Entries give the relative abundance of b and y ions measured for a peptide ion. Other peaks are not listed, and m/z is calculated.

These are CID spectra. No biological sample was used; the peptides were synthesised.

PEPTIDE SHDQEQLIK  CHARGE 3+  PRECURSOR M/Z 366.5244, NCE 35
130.602	34	y2²⁺
147.113	59	y1
170.566	6	b3²⁺
187.144	9	y3²⁺
225.098	9	b2
234.596	9	b4²⁺
251.173	41	y4²⁺
260.197	56	y2
299.117	100	b5²⁺
315.695	22	y5²⁺
340.125	25	b3
373.281	100	y3
379.724	3	y6²⁺
419.688	78	b7²⁺
437.237	9	y7²⁺
468.184	72	b4
476.230	100	b8²⁺
501.340	72	y4
505.767	12	y8²⁺
597.226	25	b5
630.382	9	y5
725.285	9	b6
838.369	19	b7

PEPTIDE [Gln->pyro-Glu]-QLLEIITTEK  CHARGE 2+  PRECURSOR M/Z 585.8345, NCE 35
276.155	3	y2
338.207	28	b3
377.203	25	y3
417.234	1	y7²⁺
467.250	78	b4
473.776	19	y8²⁺
478.251	100	y4
591.335	33	y5
693.418	63	b6
704.419	81	y6
794.466	16	b7
833.461	22	y7

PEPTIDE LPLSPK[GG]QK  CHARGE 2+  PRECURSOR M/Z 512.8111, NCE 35
211.144	12	b2
275.171	2	y2
307.685	6	y4²⁺
324.228	8	b3
351.201	11	y5²⁺
407.743	6	y6²⁺
411.260	8	b4
439.758	6	b7²⁺
456.269	100	y7²⁺
508.313	1	b5
614.362	32	y4
701.394	36	y5
750.451	2	b6
814.478	22	y6
878.509	4	b7
911.531	4	y7

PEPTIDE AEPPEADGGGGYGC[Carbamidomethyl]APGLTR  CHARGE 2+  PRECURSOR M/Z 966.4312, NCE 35
543.325	4	y5
614.362	1	y6
831.414	3	y8
866.391	100	y18²⁺
881.364	1	b10
930.913	1	y19²⁺
938.385	1	b11
1101.448	2	b12
1165.542	1	y12
1222.563	5	y13
1318.500	1	b14
1337.590	2	y14
1389.538	4	b15
1408.627	1	y15